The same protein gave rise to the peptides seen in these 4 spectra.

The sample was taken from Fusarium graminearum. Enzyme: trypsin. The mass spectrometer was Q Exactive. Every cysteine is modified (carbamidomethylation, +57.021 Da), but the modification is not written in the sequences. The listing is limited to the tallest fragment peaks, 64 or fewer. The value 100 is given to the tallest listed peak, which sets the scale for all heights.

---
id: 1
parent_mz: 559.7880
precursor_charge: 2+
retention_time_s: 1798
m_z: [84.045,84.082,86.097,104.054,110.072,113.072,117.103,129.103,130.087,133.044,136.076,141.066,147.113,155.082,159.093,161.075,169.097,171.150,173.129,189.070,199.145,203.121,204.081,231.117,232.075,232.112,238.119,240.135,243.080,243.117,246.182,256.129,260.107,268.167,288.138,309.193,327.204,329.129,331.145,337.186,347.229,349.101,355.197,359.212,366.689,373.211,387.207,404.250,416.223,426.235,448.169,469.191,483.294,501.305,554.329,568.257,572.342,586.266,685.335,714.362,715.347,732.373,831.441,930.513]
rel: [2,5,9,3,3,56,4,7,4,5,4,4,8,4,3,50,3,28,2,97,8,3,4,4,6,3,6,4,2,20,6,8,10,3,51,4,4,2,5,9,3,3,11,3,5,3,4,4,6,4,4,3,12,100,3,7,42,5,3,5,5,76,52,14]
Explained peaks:
| m/z | ion |
|---|---|
| 147.113 | y1 |
| 246.182 | y2 |
| 347.229 | y3 |
| 404.250 | y4 |
| 501.305 | y5 |
| 572.342 | y6 |
| 732.373 | y7 |
| 366.689 | y7 2+ |
| 831.441 | y8 |
| 416.223 | y8 2+ |
| 930.513 | y9 |
| 189.070 | b2 |
| 288.138 | b3 |
| 387.207 | b4 |
| 129.103 | y1-H2O |
| 130.087 | y1-NH3 |
| 483.294 | y5-H2O |
| 554.329 | y6-H2O |
| 714.362 | y7-H2O |
| 715.347 | y7-NH3 |
| 161.075 | a2 |
| 359.212 | a4 |
| 155.082 | internal PG |
| 169.097 | internal AP |
| 171.150 | internal VV-CO |
| 199.145 | internal VV |
| 203.121 | internal MV-CO |
| 204.081 | internal CA-CO |
| 231.117 | internal MV |
| 232.075 | internal CA |
| 232.112 | internal VC-CO |
| 238.119 | internal PGT-H2O |
| 256.129 | internal PGT |
| 260.107 | internal VC |
| 329.129 | internal CAP |
| 331.145 | internal VCA |
| 355.197 | internal PGTV |
| 84.082 | K-NH3 immonium |
| 104.054 | M immonium |
| 133.044 | C(cam) immonium |
Matches:
1) GMVVCAPGTVK 99%

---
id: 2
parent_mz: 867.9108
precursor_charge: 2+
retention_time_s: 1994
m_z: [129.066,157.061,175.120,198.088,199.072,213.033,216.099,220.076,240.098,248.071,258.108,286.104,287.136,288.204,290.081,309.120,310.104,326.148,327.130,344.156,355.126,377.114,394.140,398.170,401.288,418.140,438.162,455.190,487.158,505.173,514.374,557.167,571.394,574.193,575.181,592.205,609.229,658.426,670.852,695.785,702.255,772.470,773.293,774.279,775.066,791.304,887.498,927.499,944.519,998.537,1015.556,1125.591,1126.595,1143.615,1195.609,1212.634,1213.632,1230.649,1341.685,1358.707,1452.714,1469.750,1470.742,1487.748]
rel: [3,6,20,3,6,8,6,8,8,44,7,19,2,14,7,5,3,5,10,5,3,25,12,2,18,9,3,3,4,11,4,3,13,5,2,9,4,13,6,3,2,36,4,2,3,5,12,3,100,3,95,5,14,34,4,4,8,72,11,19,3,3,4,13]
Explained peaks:
| m/z | ion |
|---|---|
| 175.120 | y1 |
| 288.204 | y2 |
| 401.288 | y3 |
| 514.374 | y4 |
| 571.394 | y5 |
| 658.426 | y6 |
| 772.470 | y7 |
| 887.498 | y8 |
| 944.519 | y9 |
| 1015.556 | y10 |
| 1143.615 | y11 |
| 1230.649 | y12 |
| 1358.707 | y13 |
| 1487.748 | y14 |
| 248.071 | b2 |
| 377.114 | b3 |
| 505.173 | b4 |
| 592.205 | b5 |
| 791.304 | b7 |
| 927.499 | y9-NH3 |
| 998.537 | y10-NH3 |
| 1126.595 | y11-NH3 |
| 1212.634 | y12-H2O |
| 1213.632 | y12-NH3 |
| 1341.685 | y13-NH3 |
| 670.852 | y13-H2O 2+ |
| 1469.750 | y14-H2O |
| 487.158 | b4-H2O |
| 574.193 | b5-H2O |
| 575.181 | b5-NH3 |
| 702.255 | b6-H2O |
| 773.293 | b7-H2O |
| 774.279 | b7-NH3 |
| 220.076 | a2 |
| 129.066 | internal AG |
| 198.088 | internal QS-H2O |
| 216.099 | internal QS |
| 240.098 | internal EQ-H2O |
| 258.108 | internal EQ |
| 287.136 | internal SQA |
| 290.081 | internal CE |
| 326.148 | internal QSQ-H2O |
| 344.156 | internal QSQ |
| 418.140 | internal CEQ |
| 1470.742 | y14-H2O isotope |
Matches:
1) SCEQSQAGDNSGLLIR 99%

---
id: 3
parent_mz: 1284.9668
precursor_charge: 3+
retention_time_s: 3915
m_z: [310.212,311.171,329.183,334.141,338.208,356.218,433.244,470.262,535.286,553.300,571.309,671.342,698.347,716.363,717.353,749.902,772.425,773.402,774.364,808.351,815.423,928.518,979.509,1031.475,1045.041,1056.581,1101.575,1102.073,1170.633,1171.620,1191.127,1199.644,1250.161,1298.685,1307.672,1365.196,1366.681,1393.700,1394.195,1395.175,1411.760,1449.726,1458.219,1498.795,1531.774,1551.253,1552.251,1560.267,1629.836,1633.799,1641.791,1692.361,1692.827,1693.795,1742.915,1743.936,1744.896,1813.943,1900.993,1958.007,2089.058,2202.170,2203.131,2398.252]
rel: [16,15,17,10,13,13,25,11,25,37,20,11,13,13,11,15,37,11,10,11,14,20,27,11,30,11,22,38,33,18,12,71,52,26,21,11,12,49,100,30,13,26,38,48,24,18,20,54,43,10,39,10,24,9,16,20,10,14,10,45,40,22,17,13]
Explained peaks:
| m/z | ion |
|---|---|
| 433.244 | y4 |
| 772.425 | y7 |
| 928.518 | y8 |
| 1056.581 | y9 |
| 1170.633 | y10 |
| 1298.685 | y11 |
| 1411.760 | y12 |
| 1498.795 | y13 |
| 749.902 | y13 2+ |
| 1629.836 | y14 |
| 815.423 | y14 2+ |
| 1742.915 | y15 |
| 1813.943 | y16 |
| 1900.993 | y17 |
| 1958.007 | y18 |
| 979.509 | y18 2+ |
| 2089.058 | y19 |
| 1045.041 | y19 2+ |
| 2202.170 | y20 |
| 1101.575 | y20 2+ |
| 2398.252 | y22 |
| 1199.644 | y22 2+ |
| 1250.161 | y23 2+ |
| 1307.672 | y24 2+ |
| 1365.196 | y25 2+ |
| 1393.700 | y26 2+ |
| 1458.219 | y27 2+ |
| 1531.774 | y28 2+ |
| 1560.267 | y29 2+ |
| 1641.791 | y30 2+ |
| 356.218 | b3 |
| 470.262 | b4 |
| 571.309 | b5 |
| 329.183 | y6-H2O 2+ |
| 1191.127 | y22-NH3 2+ |
| 1449.726 | y27-NH3 2+ |
| 1551.253 | y29-H2O 2+ |
| 338.208 | b3-H2O |
| 553.300 | b5-H2O |
| 716.363 | b6-H2O |
| 717.353 | b6-NH3 |
| 774.364 | b7-NH3 |
| 310.212 | internal PVI |
| 334.141 | internal GFE |
| 1102.073 | y20 2+ isotope |
| 1394.195 | y26 2+ isotope |
Matches:
1) ELLNTYGFEGDDTPVIMGSALMSLQNQRPEIGTQK 99%

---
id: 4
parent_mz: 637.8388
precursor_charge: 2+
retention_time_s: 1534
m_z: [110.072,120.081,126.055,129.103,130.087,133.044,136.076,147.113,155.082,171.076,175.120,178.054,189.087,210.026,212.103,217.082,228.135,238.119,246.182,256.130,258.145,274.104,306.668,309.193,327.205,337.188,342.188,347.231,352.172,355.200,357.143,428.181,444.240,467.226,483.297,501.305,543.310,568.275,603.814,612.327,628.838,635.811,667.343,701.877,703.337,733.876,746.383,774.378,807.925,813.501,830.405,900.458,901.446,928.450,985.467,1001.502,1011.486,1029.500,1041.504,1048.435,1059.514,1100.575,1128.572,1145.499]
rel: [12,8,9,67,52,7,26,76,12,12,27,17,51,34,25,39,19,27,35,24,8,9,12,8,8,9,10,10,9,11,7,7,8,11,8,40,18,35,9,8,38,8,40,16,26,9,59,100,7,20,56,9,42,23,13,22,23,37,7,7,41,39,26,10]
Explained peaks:
| m/z | ion |
|---|---|
| 147.113 | y1 |
| 246.182 | y2 |
| 347.231 | y3 |
| 501.305 | y5 |
| 444.240 | b4 |
| 543.310 | b5 |
| 703.337 | b6 |
| 352.172 | b6 2+ |
| 774.378 | b7 |
| 928.450 | b9 |
| 1029.500 | b10 |
| 1128.572 | b11 |
| 129.103 | y1-H2O |
| 130.087 | y1-NH3 |
| 483.297 | y5-H2O |
| 1011.486 | b10-H2O |
| 746.383 | a7 |
| 900.458 | a9 |
| 1001.502 | a10 |
| 1100.575 | a11 |
| 628.838 | prec-H2O 2+ |
| 238.119 | internal PGT-H2O |
| 256.130 | internal PGT |
| 258.145 | internal GTV |
| 355.200 | internal PGTV |
| 133.044 | C(cam) immonium |
Matches:
1) RGMVVCAPGTVK 99%
Looks chimeric with: SEGTAYVTYER (2+, m/z 638.30): y1 175.120, b2 217.082, b3 274.104, y3 467.226, y4 568.275, y5 667.343, y6 830.405, y7 901.446, y9 1059.514

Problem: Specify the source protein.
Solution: Elongation factor Tu (FUG_LOCUS122190, A0A2H3HLZ4, Gibberella zeae).

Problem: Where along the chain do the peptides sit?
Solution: ELLNTYGFEGDDTPVIMGSALMSLQNQRPEIGTQK (199-233), SCEQSQAGDNSGLLIR (311-326), RGMVVCAPGTVK (335-346), GMVVCAPGTVK (336-346).

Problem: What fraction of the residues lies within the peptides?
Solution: Of 445 residues, they cover 63 (14%).